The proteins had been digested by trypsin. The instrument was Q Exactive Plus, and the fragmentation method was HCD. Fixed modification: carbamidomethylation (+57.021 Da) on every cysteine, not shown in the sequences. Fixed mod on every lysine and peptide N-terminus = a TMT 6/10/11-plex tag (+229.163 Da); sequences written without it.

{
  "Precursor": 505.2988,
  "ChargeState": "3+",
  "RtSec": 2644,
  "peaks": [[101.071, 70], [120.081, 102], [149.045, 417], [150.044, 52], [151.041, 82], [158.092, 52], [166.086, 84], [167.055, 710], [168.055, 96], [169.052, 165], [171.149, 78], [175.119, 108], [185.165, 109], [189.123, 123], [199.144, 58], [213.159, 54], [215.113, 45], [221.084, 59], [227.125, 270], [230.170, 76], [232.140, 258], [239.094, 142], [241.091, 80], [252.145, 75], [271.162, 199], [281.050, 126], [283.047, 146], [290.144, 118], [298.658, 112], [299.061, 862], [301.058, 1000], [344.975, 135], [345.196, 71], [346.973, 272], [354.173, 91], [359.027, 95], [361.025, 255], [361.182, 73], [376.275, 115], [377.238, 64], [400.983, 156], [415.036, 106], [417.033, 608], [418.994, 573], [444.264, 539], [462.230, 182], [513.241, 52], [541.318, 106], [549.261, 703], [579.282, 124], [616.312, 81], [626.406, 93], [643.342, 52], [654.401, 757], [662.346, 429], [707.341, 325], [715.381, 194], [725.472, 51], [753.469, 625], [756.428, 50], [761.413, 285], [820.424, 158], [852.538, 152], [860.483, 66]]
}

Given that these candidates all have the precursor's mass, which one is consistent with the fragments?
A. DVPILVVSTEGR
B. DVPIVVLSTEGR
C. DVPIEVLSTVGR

The peptide is DVPIVVLSTEGR (B). Matching b and y ions: 10 for A, 14 for B and 7 for C.

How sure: 99%
Matched peaks: 175.119 y1+, 232.140 y2+, 361.182 y3+, 462.230 y4+, 549.261 y5+, 662.346 y6+, 761.413 y7+, 860.483 y8+, 345.196 b1+, 444.264 b2+, 541.318 b3+, 654.401 b4+, 753.469 b5+, 852.538 b6+, 158.092 y1-NH3+, 215.113 y2-NH3+, 626.406 a4+, 725.472 a5+, 230.170 intact tag